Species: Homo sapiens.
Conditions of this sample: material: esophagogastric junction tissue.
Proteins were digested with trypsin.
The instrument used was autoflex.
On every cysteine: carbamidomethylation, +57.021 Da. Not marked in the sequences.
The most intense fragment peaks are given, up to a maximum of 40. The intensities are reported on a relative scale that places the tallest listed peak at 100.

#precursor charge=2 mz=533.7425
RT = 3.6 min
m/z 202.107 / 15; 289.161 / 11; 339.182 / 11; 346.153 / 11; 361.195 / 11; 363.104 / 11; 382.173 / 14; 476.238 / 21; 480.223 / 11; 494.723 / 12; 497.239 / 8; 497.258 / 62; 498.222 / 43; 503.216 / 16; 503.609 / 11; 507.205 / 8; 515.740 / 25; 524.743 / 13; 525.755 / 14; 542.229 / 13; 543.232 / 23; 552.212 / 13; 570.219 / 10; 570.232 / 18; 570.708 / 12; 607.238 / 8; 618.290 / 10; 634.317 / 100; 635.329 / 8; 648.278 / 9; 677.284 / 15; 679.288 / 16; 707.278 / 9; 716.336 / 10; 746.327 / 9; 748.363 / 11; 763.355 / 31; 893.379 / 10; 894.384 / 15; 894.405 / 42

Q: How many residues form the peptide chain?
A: 9 residues.

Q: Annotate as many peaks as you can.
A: 289.161 is y2, 497.258 is y4, 634.317 is y5, 763.355 is y6, 894.405 is y7, 498.222 is y8^2, 570.232 is b5, 480.223 is y4-NH3, 746.327 is y6-NH3, 524.743 is prec-H2O^2

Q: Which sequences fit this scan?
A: ATMEHHANR (prob. 0.99)